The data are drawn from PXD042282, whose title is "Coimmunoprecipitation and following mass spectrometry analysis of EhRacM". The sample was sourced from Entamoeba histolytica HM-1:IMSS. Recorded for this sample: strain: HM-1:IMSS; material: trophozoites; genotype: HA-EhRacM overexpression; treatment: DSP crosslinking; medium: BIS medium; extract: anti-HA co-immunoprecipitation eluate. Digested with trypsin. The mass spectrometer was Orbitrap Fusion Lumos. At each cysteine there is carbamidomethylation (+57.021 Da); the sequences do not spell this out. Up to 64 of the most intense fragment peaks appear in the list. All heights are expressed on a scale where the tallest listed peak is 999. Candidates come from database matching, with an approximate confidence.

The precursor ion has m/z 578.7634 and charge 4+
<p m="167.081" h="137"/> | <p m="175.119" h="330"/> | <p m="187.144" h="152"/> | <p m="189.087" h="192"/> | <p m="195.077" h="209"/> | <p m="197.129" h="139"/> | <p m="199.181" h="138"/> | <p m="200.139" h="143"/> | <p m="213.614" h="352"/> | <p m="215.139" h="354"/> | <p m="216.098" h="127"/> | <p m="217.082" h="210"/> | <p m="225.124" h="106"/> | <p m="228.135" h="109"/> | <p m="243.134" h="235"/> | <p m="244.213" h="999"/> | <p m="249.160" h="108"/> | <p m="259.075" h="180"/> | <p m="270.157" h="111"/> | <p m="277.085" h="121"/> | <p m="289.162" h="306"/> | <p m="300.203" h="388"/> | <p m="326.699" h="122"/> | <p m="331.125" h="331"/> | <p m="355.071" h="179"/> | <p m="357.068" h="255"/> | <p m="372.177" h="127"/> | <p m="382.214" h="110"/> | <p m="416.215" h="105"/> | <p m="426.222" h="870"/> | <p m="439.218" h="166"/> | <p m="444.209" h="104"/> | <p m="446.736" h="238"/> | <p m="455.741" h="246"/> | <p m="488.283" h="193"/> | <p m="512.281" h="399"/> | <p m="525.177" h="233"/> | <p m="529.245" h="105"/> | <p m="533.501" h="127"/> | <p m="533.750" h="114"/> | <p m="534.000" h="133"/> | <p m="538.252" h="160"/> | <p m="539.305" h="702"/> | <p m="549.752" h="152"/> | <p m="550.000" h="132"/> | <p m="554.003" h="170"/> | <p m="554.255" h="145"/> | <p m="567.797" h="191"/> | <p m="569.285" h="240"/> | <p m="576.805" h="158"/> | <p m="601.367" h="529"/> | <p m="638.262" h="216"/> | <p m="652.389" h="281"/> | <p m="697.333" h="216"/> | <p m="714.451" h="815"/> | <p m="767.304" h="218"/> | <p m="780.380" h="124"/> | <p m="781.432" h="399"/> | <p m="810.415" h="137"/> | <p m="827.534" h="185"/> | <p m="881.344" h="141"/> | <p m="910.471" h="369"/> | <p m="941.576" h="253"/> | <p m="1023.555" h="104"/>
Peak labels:
y3 426.22
y4 539.31
y6 781.43
y8^2+ 512.28
y7 910.47
internal-LE-CO 215.14
y3^2+ 213.61
y1 175.12
y2 289.16
y5 652.39
y7^2+ 455.74
y7-H2O^2+ 446.74
internal-LE 243.13
b4-H2O 525.18
b6-H2O 767.30
b5-H2O 638.26
y9-H2O^2+ 567.80
b2-H2O 259.08
y9^2+ 576.81
b7-H2O 881.34
internal-ELE 372.18
y5^2+ 326.70
b2 277.09
y4^2+ 270.16
y6-H2O^2+ 382.21
internal-LE-H2O 225.12
y8 1023.56
Rank 1: EM[Oxidation]EHLENNM[Oxidation]ELEEILHNR
P(correct): 99%
Competing matches: none
Modifications: oxidation on M2 and oxidation on M9
Chemical formula: C94H150N28O36S2
Theoretical neutral mass: 2311.0209 Da
Protein match: Chorein, putative (EHI_067970, C4LTZ3)
Residues: 378-395
Protein's organism: Entamoeba histolytica
Apparently also in the isolation window: TDNLLLNNIK/2 at m/z 579.33, with b2 217.08, b3 331.13, b4 444.21, y4 488.28, y5 601.37, y6 714.45, y7 827.53, y8 941.58